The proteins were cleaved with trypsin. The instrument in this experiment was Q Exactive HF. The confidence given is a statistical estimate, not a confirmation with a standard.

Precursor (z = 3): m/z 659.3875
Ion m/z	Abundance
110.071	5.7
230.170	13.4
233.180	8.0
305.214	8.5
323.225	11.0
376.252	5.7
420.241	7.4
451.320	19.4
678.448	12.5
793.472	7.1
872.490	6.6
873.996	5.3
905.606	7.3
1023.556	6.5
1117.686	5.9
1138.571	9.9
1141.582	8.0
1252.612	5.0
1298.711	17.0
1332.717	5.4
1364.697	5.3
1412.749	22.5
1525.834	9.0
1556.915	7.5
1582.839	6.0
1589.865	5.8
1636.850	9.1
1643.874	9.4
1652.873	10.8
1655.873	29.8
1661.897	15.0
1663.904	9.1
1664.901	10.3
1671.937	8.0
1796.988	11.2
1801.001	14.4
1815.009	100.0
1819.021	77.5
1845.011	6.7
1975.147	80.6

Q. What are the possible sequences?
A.
1) [+304.2071]-DK[+304.2071]TTEDNIK[+304.2071], near certain, 99%

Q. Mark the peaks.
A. 451.32 y1, 678.45 y3, 793.47 y4, 1023.56 y6, 1556.92 y8, 420.24 b1, 1298.71 b6, 1412.75 b7, 1525.83 b8, 305.21 whole tag

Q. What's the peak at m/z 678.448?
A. m/z 678.448: y3, the last 3 residues (NIK), charge 1+.

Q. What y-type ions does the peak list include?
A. y1, y3, y4, y6 and y8.

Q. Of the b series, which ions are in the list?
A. b1, b6, b7 and b8.

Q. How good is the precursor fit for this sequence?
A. Compared with the calculated m/z (659.3875), the error amounts to 0.0 ppm.